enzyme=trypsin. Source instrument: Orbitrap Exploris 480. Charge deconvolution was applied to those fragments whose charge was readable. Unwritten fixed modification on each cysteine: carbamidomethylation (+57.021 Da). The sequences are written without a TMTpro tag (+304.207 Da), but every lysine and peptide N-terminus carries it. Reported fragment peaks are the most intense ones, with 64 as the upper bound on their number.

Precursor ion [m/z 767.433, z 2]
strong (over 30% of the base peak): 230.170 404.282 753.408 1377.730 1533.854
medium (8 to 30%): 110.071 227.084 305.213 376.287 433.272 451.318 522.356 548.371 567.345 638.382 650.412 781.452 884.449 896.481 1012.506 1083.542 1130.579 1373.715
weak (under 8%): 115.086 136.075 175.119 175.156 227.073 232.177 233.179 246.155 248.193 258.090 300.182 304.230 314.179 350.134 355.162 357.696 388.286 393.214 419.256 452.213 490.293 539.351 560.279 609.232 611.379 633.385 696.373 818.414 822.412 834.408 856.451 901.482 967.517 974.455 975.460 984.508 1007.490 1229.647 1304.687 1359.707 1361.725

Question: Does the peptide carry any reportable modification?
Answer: No.

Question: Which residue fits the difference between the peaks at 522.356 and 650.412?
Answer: A difference of 128.056 is observed; it matches glutamine (Q), residue mass 128.059.

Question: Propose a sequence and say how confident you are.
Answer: VYADMQAK (0.99)

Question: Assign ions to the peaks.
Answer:
* 1533.85 = precursor
* 753.41 = b4
* 404.28 = b1
* 305.21 = cleaved tag
* 451.32 = y1
* 522.36 = y2
* 376.29 = a1
* 1130.58 = y7
* 781.45 = y4
* 1012.51 = b6
* 567.35 = b2
* 896.48 = y5
* 884.45 = b5
* 650.41 = y3
* 638.38 = b3
* 1083.54 = b7
* 967.52 = y6
* 984.51 = a6
* 136.08 = Imm-Y
* 856.45 = a5
* 539.35 = a2
* 633.39 = y3-NH3
* 350.13 = int(YAD)